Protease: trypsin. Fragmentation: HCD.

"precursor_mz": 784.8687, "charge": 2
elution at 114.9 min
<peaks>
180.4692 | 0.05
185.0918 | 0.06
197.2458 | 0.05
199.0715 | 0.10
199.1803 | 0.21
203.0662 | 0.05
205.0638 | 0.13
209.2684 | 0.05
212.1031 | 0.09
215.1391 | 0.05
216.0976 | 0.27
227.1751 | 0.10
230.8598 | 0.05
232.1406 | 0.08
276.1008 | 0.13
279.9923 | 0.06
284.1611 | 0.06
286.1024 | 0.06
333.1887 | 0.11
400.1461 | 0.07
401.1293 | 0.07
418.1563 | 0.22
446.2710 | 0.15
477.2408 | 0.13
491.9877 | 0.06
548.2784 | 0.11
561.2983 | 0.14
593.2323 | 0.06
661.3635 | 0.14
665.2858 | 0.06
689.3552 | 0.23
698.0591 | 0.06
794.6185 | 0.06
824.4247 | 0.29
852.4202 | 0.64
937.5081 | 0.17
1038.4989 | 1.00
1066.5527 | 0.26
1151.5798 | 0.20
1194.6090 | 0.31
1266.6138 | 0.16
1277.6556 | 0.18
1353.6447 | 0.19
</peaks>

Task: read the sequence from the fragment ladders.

The precursor is at m/z 784.8687, its charge is 2+, and its neutral mass is 1567.723 Da.

The y series goes from the C-terminus, and its starting value is water plus a proton (19.018):
y2 232.1406: +213.1228 = a gap (could be G + R, or N + V, in either order)
y3 333.1887: +101.0481 = T
y4 446.2710: +113.0823 = L/I
y5 561.2983: +115.0273 = D
y6 689.3552: +128.0569 = Q
y7 852.4202: +163.0650 = Y
y8 1038.4989: +186.0787 = W
y9 1151.5798: +113.0809 = L/I
y10 1266.6138: +115.0340 = D
y11 1353.6447: +87.0309 = S
Spacing between the final y ion and MH+: 215.09 = a gap (could be N + T, or Q + S, in either order)

b ions in order from the N-terminus, measured from a proton (1.007):
b2 216.0976: +215.0903 = a gap (could be N + T, or Q + S, in either order)
b4 418.1563: +202.0587 = a gap (could be A + M, or C + V, or D + S, in either order)

The steps fix [gap 215.0903]SDLWYQDLT[gap 213.1228], where a mass stands for residues that they leave open. L stands for leucine or isoleucine, which have the same mass.

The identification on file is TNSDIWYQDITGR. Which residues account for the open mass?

TN accounts for the 215.0903 gap (calc. 215.091).
GR accounts for the 213.1228 gap (calc. 213.123).
The whole peptide comes to 1567.727 Da, against 1567.723 measured.

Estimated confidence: confident
Identified fragments:
199.07  b2-NH3
203.07  SD internal
215.14  IT internal
216.10  b2
232.14  y2
286.10  b3-NH3
333.19  y3
400.15  b4-H2O
401.13  b4-NH3
418.16  b4
446.27  y4
561.30  y5
593.23  WYQD internal
689.36  y6
852.42  y7
1038.50  y8
1151.58  y9
1266.61  y10
1353.64  y11